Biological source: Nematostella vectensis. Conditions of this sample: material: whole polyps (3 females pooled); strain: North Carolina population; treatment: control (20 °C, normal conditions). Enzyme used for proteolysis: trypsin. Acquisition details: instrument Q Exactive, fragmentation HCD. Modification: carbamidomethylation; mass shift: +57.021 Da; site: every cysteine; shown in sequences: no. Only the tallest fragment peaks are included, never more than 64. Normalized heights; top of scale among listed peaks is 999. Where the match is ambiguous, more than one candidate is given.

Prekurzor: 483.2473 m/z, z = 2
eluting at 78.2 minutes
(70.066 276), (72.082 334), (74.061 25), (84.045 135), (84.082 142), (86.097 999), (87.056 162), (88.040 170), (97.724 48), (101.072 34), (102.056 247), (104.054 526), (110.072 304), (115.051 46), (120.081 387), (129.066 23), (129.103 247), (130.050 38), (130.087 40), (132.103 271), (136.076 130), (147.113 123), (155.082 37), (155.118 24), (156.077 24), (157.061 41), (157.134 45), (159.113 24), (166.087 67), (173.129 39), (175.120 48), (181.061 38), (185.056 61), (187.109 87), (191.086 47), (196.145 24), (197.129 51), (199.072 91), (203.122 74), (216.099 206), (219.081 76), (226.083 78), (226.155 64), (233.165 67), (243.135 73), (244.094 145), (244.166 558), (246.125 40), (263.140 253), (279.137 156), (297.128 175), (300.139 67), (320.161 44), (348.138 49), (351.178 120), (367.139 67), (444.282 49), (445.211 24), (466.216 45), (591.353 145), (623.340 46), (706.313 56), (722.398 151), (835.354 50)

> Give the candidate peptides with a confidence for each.
NEMFSIPK (99%)

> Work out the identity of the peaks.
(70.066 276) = immonium P, (72.082 334) = unknown, (74.061 25) = unknown, (84.045 135) = immonium E-18, (84.082 142) = immonium K-17, (86.097 999) = immonium L/I, (87.056 162) = a1, (88.040 170) = unknown, (97.724 48) = unknown, (101.072 34) = unknown, (102.056 247) = immonium E, (104.054 526) = immonium M, (110.072 304) = unknown, (115.051 46) = unknown, (120.081 387) = immonium F, (129.066 23) = unknown, (129.103 247) = y1-18, (130.050 38) = unknown, (130.087 40) = y1-17, (132.103 271) = unknown, (136.076 130) = unknown, (147.113 123) = y1, (155.082 37) = unknown, (155.118 24) = unknown, (156.077 24) = unknown, (157.061 41) = unknown, (157.134 45) = unknown, (159.113 24) = unknown, (166.087 67) = unknown, (173.129 39) = unknown, (175.120 48) = unknown, (181.061 38) = unknown, (185.056 61) = unknown, (187.109 87) = unknown, (191.086 47) = unknown, (196.145 24) = unknown, (197.129 51) = unknown, (199.072 91) = unknown, (203.122 74) = unknown, (216.099 206) = a2, (219.081 76) = unknown, (226.083 78) = b2-18, (226.155 64) = y2-18, (233.165 67) = unknown, (243.135 73) = unknown, (244.094 145) = b2, (244.166 558) = y2, (246.125 40) = unknown, (263.140 253) = unknown, (279.137 156) = unknown, (297.128 175) = unknown, (300.139 67) = unknown, (320.161 44) = unknown, (348.138 49) = unknown, (351.178 120) = unknown, (367.139 67) = unknown, (444.282 49) = y4, (445.211 24) = unknown, (466.216 45) = unknown, (591.353 145) = y5, (623.340 46) = unknown, (706.313 56) = unknown, (722.398 151) = y6, (835.354 50) = unknown

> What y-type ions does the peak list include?
y1, y2, y4, y5 and y6.

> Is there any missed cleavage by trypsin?
None present.

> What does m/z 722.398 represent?
The m/z 722.398 peak is y6, meaning the last 6 residues (MFSIPK), charge 1+.